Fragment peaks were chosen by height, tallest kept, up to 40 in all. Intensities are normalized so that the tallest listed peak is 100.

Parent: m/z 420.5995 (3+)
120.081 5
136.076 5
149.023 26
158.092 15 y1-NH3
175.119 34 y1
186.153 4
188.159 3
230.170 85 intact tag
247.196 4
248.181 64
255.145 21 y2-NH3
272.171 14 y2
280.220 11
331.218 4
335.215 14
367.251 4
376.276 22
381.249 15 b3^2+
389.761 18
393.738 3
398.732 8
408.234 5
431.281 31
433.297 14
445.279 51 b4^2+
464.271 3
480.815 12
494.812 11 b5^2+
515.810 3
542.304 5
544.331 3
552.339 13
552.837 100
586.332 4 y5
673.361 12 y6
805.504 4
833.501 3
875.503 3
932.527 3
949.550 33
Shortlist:
1. [TMT6plex]-K[TMT6plex]SSQVPR (99%)
Modifications: a TMT 6/10/11-plex tag on the N-terminus and a TMT 6/10/11-plex tag on K1; Formula: C49[13C]8H100N14[15N]2O15; Theoretical neutral mass: 1258.7763 Da; Mass error: +0.3 ppm; Explained intensity: 38%; Backbone bonds with an ion: 6 of 6; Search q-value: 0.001; Order taken from the database: none

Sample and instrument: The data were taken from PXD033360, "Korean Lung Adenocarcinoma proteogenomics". The analysed material came from Homo sapiens. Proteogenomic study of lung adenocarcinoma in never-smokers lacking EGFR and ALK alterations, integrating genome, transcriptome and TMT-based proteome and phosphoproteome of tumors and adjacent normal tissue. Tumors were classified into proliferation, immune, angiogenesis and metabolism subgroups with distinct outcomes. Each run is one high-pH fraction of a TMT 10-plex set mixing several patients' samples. The peptides result from digestion with trypsin. Fragmentation was carried out by HCD, with Q Exactive as the instrument.